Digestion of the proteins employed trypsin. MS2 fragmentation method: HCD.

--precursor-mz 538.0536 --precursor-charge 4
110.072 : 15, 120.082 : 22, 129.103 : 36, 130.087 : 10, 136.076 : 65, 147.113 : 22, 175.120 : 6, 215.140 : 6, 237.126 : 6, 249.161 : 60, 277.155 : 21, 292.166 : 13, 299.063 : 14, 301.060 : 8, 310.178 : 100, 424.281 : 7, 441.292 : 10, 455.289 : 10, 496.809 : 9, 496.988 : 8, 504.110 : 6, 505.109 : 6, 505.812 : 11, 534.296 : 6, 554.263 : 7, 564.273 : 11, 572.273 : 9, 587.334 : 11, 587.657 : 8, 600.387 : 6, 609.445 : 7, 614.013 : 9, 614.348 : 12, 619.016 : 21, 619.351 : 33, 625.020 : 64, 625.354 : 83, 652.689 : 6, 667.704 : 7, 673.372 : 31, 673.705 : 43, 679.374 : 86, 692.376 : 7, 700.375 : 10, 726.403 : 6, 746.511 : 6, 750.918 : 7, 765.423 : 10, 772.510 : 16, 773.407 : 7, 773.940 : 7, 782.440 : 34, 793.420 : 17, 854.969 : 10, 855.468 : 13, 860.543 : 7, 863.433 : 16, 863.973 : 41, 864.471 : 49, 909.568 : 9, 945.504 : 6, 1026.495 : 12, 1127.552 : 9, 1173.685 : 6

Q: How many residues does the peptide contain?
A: Residue count: 16.

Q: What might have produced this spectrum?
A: IYLLRILHTYYKFDYK
Certainty: secure

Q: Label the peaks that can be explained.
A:
mz,ion
310.178,y2
679.374,y15+++
625.354,y14+++ isotope
136.076,imm(Y)
625.020,y14+++
249.161,a2
129.103,y1-H2O
120.082,imm(F)
147.113,y1
277.155,b2
772.510,b6
863.433,y6
110.072,imm(H)
292.166,y2-H2O
614.348,b14+++ isotope
1026.495,y7
564.273,y8++
700.375,y5
130.087,y1-NH3
1127.552,y8
572.273,y4
614.013,b14+++
554.263,y4-H2O

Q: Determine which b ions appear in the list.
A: b2, b6 and b14.

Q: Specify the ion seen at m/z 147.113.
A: The ion y1 accounts for m/z 147.113: the last residue (K), charge 1+.

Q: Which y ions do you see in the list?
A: y1, y2, y4, y5, y6, y7, y8, y14 and y15.